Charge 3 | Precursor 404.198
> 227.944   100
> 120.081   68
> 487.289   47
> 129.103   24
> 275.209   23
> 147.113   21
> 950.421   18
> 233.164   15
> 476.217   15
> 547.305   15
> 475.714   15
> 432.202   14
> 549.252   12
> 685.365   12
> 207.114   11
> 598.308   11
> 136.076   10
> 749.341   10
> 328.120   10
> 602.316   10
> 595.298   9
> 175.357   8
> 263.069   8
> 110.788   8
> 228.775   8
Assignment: IFSNM[Oxidation]DPDKK (confidence 0.99)
PTMs: oxidation on M5 | Formula: C52H83N13O18S | Organism: Heterocephalus glaber | Residues whose order the peaks leave open: N4-M5, P7-D8
Labelled peaks: imm(F) = 120.081, y4 = 487.289, y1-18 = 129.103, y2 = 275.209, y1 = 147.113, y8 = 950.421, a2 = 233.164, y8^2 M+1 = 476.217, y8^2 = 475.714, y7^2 = 432.202, y9^2 = 549.252, y5 = 602.316, M[Oxidation]D internal = 263.069

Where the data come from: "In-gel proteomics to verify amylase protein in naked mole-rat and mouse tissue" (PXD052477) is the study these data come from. The study's record names Mus musculus and Heterocephalus glaber. Conditions of this sample: extract: in-gel tryptic digest. Proteolysis was carried out with trypsin. Note that the data were acquired on Orbitrap Exploris 480 with HCD fragmentation.